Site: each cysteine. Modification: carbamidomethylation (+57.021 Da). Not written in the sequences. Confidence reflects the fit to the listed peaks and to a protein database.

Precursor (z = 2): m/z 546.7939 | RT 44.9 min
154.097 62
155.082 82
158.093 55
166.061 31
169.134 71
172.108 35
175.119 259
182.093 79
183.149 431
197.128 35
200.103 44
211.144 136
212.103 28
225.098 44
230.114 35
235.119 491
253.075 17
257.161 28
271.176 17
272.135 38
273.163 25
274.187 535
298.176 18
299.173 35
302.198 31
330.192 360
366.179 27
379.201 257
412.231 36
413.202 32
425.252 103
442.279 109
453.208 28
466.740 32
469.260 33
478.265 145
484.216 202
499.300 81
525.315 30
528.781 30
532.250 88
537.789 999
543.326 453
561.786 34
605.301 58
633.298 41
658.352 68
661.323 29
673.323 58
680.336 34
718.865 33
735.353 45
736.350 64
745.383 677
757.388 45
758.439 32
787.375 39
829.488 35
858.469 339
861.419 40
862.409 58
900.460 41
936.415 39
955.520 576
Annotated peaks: {"175.119": "y1", "442.279": "y4", "543.326": "y5", "658.352": "y6", "745.383": "y7", "858.469": "y8", "955.520": "y9", "478.265": "y9^2+", "235.119": "b2", "158.093": "y1-17", "271.176": "y2-17", "425.252": "y4-17", "525.315": "y5-18", "469.260": "y9-18^2+", "330.192": "b3-18", "532.250": "b5-18", "633.298": "b6-18", "787.375": "b8-18", "900.460": "b9-18", "537.789": "p-18^2+", "155.082": "PG internal", "183.149": "PI-28 internal", "211.144": "PI internal", "298.176": "PIS internal", "413.202": "PISD internal"}
Candidates, best first: {"HPISDTPGLR": "99%"}
Modifications: none; Calculated monoisotopic mass: 1091.5724 Da; Species: Ruegeria pomeroyi

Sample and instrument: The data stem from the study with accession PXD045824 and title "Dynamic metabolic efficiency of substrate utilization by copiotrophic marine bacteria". The study's record names Alteromonas macleodii and Ruegeria pomeroyi DSS-3. Conditions of this sample: strain: DSS-3; material: cells; medium: acetate. Proteins were proteolysed with trypsin. The peptides were measured on Orbitrap Fusion.